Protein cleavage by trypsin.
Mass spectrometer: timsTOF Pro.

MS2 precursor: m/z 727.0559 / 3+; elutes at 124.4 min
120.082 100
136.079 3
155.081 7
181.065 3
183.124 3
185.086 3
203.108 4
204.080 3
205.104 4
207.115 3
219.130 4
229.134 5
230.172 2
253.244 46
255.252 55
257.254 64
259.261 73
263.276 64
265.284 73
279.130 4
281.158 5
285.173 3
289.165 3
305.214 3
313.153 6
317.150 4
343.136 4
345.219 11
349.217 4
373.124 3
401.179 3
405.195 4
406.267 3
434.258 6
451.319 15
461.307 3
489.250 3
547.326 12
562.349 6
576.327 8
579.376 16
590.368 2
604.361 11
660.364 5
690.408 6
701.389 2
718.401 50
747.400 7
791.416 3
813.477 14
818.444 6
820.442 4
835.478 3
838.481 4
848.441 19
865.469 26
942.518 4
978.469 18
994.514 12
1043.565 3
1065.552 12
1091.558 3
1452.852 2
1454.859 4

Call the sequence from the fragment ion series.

Precursor m/z 727.0559 at 3+ works out to 2178.146 Da neutral mass.

We read the y series from the C-terminus, starting from water plus a proton (19.018):
y1 451.319: +432.301 = K(+304.21)
y2 579.376: +128.057 = Q
y4 813.477: +234.101 = tentatively A + Y, or F + S, or H + P, order unknown
y5 942.518: +129.041 = E
y6 1043.565: +101.047 = T
Step from the final y ion to the whole peptide (MH+): 1135.59 = a gap (residues unknown)

From a start of one proton (1.007), the b ions read from the N-terminal end:
b1 434.258: +433.251 = E with the terminal +304.21
b3 604.361: +170.103 = tentatively A + V, or G + L/I, order unknown
b4 718.401: +114.040 = N
b5 865.469: +147.068 = F
b6 994.514: +129.045 = E
b7 1065.552: +71.038 = A

The complement of y 1043.565 lies 71.04 from b 1065.552: A

Partial sequence: (tmtpro)-E{170.103}NFEAATE{234.101}QK(tmtpro).

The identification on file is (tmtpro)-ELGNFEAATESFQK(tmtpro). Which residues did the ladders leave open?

170.103 Da is LG, whose residues add up to 170.106.
234.101 Da is SF, whose residues add up to 234.100.
Peptide mass: 2178.145 Da (calculated).

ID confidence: secure, 99%
Labelled peaks:
y1+	451.319
y2+	579.376
y4+	813.477
y5+	942.518
y6+	1043.565
b1+	434.258
b3+	604.361
b4+	718.401
b5+	865.469
b6+	994.514
b7+	1065.552
y2-NH3+	562.349
b5-NH3+	848.441
a4+	690.408
imm. F	120.082
intact tag	305.214